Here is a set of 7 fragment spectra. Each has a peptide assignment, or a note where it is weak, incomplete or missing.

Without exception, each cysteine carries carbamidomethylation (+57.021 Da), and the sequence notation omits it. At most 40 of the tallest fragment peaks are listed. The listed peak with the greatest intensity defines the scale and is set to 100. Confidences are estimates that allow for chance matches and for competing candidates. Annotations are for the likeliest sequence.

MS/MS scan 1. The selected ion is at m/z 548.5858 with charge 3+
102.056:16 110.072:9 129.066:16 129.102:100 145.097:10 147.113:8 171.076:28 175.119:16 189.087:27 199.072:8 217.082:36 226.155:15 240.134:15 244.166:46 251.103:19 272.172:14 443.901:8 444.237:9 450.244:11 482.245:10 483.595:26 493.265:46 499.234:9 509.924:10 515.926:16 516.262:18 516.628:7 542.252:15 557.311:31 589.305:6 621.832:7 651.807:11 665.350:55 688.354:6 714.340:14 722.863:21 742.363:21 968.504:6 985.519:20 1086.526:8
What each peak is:
129.102 y1-H2O+
665.350 y12-H3PO4++
244.166 y2+
493.265 y9-H3PO4++
217.082 b2+
557.311 y10-H3PO4++
189.087 a2+
722.863 y13-H3PO4++
985.519 y9-H3PO4+
516.262 p-H3PO4+++ 13C
515.926 p-H3PO4+++
102.056 immonium E
542.252 y9++
226.155 y2-H2O+
714.340 y12++
651.807 b12-H3PO4++
147.113 y1+
199.072 b2-H2O+
621.832 y11-H3PO4++
Peptide candidates:
- TDSEKPFRGSQS[+79.9663]PK, high
- TDSEKPFRGS[+79.9663]QSPK, very low
The peaks do not settle the modification site.

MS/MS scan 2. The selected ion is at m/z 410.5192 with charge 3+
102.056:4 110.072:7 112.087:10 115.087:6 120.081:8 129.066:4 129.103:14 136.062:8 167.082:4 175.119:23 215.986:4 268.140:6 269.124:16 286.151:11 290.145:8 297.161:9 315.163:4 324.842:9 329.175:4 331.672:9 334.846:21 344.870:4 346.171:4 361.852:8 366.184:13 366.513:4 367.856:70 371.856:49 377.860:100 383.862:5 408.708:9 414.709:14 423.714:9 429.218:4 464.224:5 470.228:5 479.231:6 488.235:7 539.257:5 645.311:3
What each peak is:
377.860 p-H3PO4+++
175.119 y1+
269.124 b2-NH3+
286.151 b2+
112.087 immonium R-NH3
297.161 y4++
331.672 y5-H3PO4++
423.714 y7-H3PO4++
290.145 y2+
120.081 immonium F
479.231 b8-H3PO4++
268.140 b2-H2O+
539.257 b5-H3PO4+
429.218 y3-NH3+
102.056 a1+
Peptide candidates:
- ERPSS[+79.9663]FRDR, high

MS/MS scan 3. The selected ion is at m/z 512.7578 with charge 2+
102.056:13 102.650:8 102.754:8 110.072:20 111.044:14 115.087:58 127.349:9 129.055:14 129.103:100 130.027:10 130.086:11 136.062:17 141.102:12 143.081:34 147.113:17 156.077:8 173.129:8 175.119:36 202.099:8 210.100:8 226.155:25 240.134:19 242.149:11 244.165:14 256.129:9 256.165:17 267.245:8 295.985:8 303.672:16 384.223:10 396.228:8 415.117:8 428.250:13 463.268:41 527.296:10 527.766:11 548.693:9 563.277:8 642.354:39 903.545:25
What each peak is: none
Peptide candidates: unknown

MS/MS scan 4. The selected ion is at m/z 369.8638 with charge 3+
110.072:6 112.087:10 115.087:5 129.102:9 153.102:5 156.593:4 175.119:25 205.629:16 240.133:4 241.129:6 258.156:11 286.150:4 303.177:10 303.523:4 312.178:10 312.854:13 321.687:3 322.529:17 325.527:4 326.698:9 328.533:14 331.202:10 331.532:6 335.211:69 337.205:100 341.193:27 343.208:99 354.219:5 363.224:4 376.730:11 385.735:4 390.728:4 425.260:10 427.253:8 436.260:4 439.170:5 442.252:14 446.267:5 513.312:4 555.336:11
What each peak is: none
Peptide candidates: no confident match

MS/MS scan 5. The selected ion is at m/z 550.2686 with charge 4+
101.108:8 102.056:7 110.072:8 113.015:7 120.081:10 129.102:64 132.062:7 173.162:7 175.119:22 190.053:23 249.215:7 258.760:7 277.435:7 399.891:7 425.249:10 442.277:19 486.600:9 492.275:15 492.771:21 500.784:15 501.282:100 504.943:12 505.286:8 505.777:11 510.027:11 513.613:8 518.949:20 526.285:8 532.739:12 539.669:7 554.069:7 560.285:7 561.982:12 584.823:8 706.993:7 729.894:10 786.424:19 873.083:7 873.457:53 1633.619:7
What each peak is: none
Peptide candidates: unidentified

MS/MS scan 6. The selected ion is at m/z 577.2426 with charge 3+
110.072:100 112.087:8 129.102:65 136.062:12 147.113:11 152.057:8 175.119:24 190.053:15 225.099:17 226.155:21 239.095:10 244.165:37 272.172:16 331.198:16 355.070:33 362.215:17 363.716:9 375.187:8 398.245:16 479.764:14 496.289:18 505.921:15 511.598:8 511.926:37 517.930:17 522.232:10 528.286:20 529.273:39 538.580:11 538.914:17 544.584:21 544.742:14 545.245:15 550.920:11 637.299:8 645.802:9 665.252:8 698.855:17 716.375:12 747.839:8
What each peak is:
110.072 immonium H
129.102 y1-H2O+
244.165 y2+
226.155 y2-H2O+
544.584 p-H3PO4+++
225.099 b2+
331.198 y3+
716.375 y6+
147.113 y1+
522.232 b5-H3PO4+
112.087 immonium R-NH3
375.187 b7-H3PO4++
747.839 y13-H3PO4++
Peptide candidates:
- HSDS[+79.9663]IARS[+79.9663]PCKSPK, moderate
- HS[+79.9663]DSIARS[+79.9663]PCKSPK, very low
The peaks do not settle the modification site.

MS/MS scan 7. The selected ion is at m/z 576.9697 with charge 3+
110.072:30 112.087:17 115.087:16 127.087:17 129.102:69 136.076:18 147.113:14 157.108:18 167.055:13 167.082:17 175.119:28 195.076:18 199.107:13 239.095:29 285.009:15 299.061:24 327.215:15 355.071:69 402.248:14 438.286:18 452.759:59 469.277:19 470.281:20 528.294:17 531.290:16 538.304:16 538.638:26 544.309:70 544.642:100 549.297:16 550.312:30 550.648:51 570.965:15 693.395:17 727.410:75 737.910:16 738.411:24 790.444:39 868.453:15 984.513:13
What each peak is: none
Peptide candidates: none found

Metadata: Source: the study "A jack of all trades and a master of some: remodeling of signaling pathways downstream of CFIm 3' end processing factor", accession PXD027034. Origin (species): Homo sapiens. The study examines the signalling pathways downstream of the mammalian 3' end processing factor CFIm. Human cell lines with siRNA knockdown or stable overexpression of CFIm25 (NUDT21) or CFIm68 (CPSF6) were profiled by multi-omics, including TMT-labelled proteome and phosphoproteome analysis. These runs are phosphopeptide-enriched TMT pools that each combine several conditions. Acquisition instrument: Q Exactive HF.